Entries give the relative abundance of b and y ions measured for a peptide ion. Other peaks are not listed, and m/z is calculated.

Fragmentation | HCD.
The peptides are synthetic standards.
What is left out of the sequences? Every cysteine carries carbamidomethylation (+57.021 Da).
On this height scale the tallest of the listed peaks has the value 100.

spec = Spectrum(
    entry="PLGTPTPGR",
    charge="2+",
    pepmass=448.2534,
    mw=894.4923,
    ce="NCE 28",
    mz=np.array([175.119, 211.144, 264.150, 268.166, 314.674, 329.193, 369.213, 399.727, 430.241, 466.266, 527.294, 567.314, 628.341, 685.363, 798.447]),
    int=np.array([3, 38, 3, 14, 1, 4, 28, 1, 3, 1, 86, 3, 9, 100, 27]),
    label=["y1", "b2", "y5(2+)", "b3", "y6(2+)", "y3", "b4", "y8(2+)", "y4", "b5", "y5", "b6", "y6", "y7", "y8"]
)

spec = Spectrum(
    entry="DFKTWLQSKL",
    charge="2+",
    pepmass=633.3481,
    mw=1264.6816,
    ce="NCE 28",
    mz=np.array([132.102, 260.197, 263.103, 347.229, 391.198, 460.237, 475.287, 492.245, 502.300, 503.753, 567.801, 575.835, 588.372, 678.325, 774.451, 791.409, 875.499, 919.467, 1003.594, 1006.499, 1134.594]),
    int=np.array([5, 23, 9, 33, 14, 2, 22, 28, 66, 1, 8, 85, 28, 12, 43, 22, 100, 20, 23, 15, 4]),
    label=["y1", "y2", "b2", "y3", "b3", "b7(2+)", "y4", "b4", "y8(2+)", "b8(2+)", "b9(2+)", "y9(2+)", "y5", "b5", "y6", "b6", "y7", "b7", "y8", "b8", "b9"]
)

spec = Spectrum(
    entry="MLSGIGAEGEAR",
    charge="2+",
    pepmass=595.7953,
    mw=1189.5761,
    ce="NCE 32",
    mz=np.array([175.119, 245.132, 246.156, 332.164, 345.164, 389.185, 401.706, 432.220, 473.733, 502.269, 530.275, 561.263, 632.300, 689.321, 802.405, 859.427, 945.435, 946.459, 1059.543]),
    int=np.array([6, 25, 13, 6, 1, 11, 3, 16, 1, 2, 1, 12, 12, 100, 12, 26, 1, 89, 7]),
    label=["y1", "b2", "y2", "b3", "y7(2+)", "b4", "y8(2+)", "y4", "y10(2+)", "b5", "y11(2+)", "y5", "y6", "y7", "y8", "y9", "b10", "y10", "y11"]
)

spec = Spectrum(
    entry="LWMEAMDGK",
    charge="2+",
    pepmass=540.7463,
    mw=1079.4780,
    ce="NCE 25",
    mz=np.array([147.113, 204.134, 300.171, 319.161, 431.211, 450.202, 484.204, 521.239, 650.281, 781.322, 967.401]),
    int=np.array([5, 5, 48, 2, 1, 2, 8, 8, 21, 100, 14]),
    label=["y1", "y2", "b2", "y3", "b3", "y4", "y8(2+)", "y5", "y6", "y7", "y8"]
)

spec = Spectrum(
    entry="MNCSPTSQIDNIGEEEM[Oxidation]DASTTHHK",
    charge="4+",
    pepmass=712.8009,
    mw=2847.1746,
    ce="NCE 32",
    mz=np.array([147.113, 246.091, 284.172, 406.121, 421.231, 493.153, 522.278, 623.326, 651.275, 691.254, 710.358, 715.796, 744.307, 781.395, 800.849, 857.870, 896.422, 906.344, 915.384, 971.926, 1043.458, 1134.455, 1172.500, 1301.543, 1487.607]),
    int=np.array([33, 22, 31, 15, 16, 20, 7, 14, 10, 14, 29, 6, 100, 31, 20, 14, 23, 32, 40, 13, 14, 5, 12, 6, 9]),
    label=["y1", "b2", "y2", "b3", "y3", "b4", "y4", "y5", "y11(2+)", "b6", "y6", "y12(2+)", "y13(2+)", "y7", "y14(2+)", "y15(2+)", "y8", "b8", "y16(2+)", "y17(2+)", "y9", "b10", "y10", "y11", "y13"]
)

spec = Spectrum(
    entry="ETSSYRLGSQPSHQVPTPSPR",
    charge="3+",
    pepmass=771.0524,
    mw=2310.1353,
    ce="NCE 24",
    mz=np.array([175.119, 231.098, 272.172, 327.682, 456.257, 509.775, 557.304, 601.817, 654.357, 715.837, 737.873, 753.425, 779.866, 829.400, 877.926, 881.484, 928.450, 1018.543, 1020.493, 1041.030, 1109.522, 1202.628, 1293.607, 1430.666]),
    int=np.array([3, 2, 4, 2, 5, 12, 3, 20, 100, 15, 2, 30, 64, 93, 2, 23, 2, 6, 3, 5, 19, 5, 8, 3]),
    label=["y1", "b2", "y2", "y6(2+)", "y4", "y9(2+)", "y5", "y11(2+)", "y6", "b13(2+)", "y14(2+)", "y7", "b14(2+)", "b15(2+)", "b16(2+)", "y8", "b17(2+)", "y9", "b19(2+)", "y19(2+)", "b10", "y11", "b12", "b13"]
)